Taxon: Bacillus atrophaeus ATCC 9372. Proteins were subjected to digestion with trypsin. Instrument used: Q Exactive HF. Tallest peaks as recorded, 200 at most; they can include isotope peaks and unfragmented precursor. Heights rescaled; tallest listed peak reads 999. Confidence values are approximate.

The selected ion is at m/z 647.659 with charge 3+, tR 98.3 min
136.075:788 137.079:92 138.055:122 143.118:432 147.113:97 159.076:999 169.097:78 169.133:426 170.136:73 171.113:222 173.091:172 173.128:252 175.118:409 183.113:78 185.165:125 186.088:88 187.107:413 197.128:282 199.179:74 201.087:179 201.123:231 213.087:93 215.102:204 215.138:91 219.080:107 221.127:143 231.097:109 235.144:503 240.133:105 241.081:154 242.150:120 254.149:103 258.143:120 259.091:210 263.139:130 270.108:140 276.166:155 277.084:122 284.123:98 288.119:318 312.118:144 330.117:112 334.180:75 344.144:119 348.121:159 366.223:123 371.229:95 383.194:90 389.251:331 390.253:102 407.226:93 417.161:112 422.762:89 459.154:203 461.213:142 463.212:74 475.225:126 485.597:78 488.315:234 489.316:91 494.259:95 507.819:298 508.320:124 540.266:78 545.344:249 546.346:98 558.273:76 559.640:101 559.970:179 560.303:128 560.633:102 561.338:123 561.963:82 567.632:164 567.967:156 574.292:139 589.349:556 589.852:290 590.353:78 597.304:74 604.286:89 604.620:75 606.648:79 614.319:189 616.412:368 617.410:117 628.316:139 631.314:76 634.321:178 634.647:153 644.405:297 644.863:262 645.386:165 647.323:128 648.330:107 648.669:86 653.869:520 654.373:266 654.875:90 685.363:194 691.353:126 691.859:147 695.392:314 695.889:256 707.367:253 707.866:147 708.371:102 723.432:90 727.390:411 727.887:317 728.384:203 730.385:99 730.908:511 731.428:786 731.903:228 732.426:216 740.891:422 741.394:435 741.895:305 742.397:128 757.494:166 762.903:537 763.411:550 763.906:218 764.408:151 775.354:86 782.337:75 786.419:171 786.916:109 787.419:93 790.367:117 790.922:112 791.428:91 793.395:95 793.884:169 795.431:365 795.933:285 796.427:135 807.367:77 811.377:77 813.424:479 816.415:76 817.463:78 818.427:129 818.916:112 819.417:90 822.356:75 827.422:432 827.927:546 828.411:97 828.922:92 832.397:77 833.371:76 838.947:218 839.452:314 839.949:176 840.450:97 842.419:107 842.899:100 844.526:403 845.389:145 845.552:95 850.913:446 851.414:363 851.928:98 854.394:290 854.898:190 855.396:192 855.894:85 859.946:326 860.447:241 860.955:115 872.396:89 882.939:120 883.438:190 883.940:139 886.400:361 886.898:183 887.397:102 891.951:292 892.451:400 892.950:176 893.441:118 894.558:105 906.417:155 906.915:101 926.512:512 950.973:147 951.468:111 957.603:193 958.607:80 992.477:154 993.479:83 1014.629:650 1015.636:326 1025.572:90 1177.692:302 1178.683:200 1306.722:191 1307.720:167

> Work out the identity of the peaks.
175.118 [y1 +R] | 276.166 [y2 +T] | 389.251 [y3 +L] | 488.315 [y4 +V] | 616.412 [y5 +K] | 731.428 [y6 +D] | 366.223 [y6^2] | 844.526 [y7 +I] | 422.762 [y7^2] | 957.603 [y8 +L] | 1014.629 [y9 +G] | 507.819 [y9^2] | 1177.692 [y10 +Y] | 589.349 [y10^2] | 1306.722 [y11 +E] | 653.869 [y11^2] | 727.390 [y12^2 +M[+15.9949]] | 762.903 [y13^2 +A] | 827.422 [y14^2 +E] | 891.951 [y15^2 +E] | 159.076 [b2 +SA] | 288.119 [b3 +E] | 417.161 [b4 +E] | 644.863 [y11-H2O^2] | 695.392 [y12-CH4SO^2] | 730.908 [y13-CH4SO^2] | 795.431 [y14-CH4SO^2] | 818.427 [y14-H2O^2] | 818.916 [y14-NH3^2] | 859.946 [y15-CH4SO^2] | 882.939 [y15-H2O^2] | 883.438 [y15-NH3^2] | 270.108 [b3-H2O] | 348.121 [internal-EAM[+15.9949]] | 136.075 [imm(Y)] | 137.079 [imm(Y) 13C] | 390.253 [y3 13C] | 489.316 [y4 13C] | 508.320 [y9^2 13C] | 589.852 [y10^2 13C] | 590.353 [y10^2 13C2] | 617.410 [y5 13C] | 654.373 [y11^2 13C] | 654.875 [y11^2 13C2] | 695.889 [y12-CH4SO^2 13C] | 727.887 [y12^2 13C] | 728.384 [y12^2 13C2] | 732.426 [y6 13C] | 763.411 [y13^2 13C] | 763.906 [y13^2 13C2] | 764.408 [y13^2 13C3] | 795.933 [y14-CH4SO^2 13C] | 796.427 [y14-CH4SO^2 13C2] | 819.417 [y14-NH3^2 13C] | 827.927 [y14^2 13C] | 860.447 [y15-CH4SO^2 13C] | 860.955 [y15-CH4SO^2 13C2] | 883.940 [y15-NH3^2 13C] | 892.451 [y15^2 13C] | 892.950 [y15^2 13C2] | 958.607 [y8 13C] | 1015.636 [y9 13C] | 1307.720 [y11 13C]

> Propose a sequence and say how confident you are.
SAEEAM[+15.9949]EYGLIDKVLTR
How sure: 99%
Alternatives: none close

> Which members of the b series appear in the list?
b2, b3 and b4.